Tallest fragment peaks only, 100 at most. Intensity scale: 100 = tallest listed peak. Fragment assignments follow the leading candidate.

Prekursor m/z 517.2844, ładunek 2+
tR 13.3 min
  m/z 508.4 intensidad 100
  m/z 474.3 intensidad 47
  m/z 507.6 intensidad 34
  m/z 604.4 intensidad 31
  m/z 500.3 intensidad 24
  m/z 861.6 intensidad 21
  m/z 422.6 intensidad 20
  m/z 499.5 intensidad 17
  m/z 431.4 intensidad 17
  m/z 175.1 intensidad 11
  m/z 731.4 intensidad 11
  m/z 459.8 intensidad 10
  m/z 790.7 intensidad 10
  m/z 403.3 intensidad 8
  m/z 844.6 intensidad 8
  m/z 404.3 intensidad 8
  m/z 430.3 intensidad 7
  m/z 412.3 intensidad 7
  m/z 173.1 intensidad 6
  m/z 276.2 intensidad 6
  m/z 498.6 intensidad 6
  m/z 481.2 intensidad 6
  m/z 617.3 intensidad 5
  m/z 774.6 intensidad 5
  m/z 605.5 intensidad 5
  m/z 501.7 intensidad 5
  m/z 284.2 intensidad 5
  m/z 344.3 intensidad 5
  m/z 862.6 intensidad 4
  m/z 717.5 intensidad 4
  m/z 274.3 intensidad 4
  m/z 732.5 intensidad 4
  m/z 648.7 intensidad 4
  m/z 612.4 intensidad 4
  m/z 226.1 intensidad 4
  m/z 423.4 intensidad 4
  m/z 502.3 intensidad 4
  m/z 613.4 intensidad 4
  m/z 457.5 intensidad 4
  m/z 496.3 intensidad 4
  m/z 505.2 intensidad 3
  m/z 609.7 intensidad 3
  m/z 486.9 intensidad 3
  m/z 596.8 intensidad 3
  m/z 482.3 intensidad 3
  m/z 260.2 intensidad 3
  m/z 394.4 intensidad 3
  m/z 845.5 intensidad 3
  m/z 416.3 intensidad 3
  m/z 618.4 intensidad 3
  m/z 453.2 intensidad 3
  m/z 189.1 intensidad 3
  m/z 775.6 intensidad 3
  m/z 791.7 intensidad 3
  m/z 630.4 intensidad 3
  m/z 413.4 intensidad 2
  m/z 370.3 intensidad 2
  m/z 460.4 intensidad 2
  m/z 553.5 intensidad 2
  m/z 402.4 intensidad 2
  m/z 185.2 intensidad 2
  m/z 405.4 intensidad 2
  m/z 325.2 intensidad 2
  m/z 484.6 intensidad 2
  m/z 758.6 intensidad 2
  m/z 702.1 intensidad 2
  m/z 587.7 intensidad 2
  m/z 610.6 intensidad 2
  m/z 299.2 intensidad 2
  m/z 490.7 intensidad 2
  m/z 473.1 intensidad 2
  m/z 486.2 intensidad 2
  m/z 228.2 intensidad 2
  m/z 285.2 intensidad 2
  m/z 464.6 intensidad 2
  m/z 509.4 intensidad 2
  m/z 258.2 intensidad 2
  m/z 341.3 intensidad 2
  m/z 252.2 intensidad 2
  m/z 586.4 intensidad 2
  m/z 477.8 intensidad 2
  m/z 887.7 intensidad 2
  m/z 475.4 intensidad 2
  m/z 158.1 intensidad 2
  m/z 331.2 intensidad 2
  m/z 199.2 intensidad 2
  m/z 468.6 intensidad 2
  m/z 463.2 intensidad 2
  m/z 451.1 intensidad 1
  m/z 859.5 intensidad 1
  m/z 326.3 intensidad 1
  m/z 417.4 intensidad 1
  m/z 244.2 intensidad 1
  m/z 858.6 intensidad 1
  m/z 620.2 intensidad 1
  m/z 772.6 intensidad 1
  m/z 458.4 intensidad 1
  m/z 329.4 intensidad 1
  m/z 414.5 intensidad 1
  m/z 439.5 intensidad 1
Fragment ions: 173.1 -> b2+, 175.1 -> y1+, 260.2 -> b3+, 276.2 -> y2+, 404.3 -> y3+, 405.4 -> y3+ M+1, 412.3 -> b5-H2O+, 413.4 -> b5-H2O+ M+1, 422.6 -> y8-H2O++, 430.3 -> b5+, 431.4 -> y8++, 500.3 -> y4-NH3+, 508.4 -> prec-H2O++, 604.4 -> y5+, 605.5 -> y5+ M+1, 612.4 -> b7-H2O+, 630.4 -> b7+, 717.5 -> y6+, 844.6 -> y8-NH3+, 845.5 -> y8-NH3+ M+1, 861.6 -> y8+, 862.6 -> y8+ M+1
Potential peptides:
1) TASGLSLQTR 0.99
Modifications: none | Formula: C42H76N14O16 | Theoretical neutral mass: 1032.5564 Da | Error: -2.1 ppm | Intensity explained: 48% | Bonds covered: 7 of 9 | Protein match: NADH dehydrogenase [ubiquinone] 1 alpha subcomplex assembly factor 3 (Tb11.01.1500, Q383V4) | Position in protein: 217-226 | Species: Trypanosoma brucei | Residues whose order the peaks leave open: T1-A2, S6-L7

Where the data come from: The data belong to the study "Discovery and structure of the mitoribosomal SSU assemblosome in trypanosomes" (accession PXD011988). Sample organism: Trypanosoma brucei brucei TREU927. Conditions of this sample: strain: TREU927; material: affinity-purified mitoribosomal small subunit assembly intermediate. Cleavage enzyme: trypsin. For these measurements the instrument was LTQ Orbitrap Elite. Fragment m/z values are accurate only to about 0.5.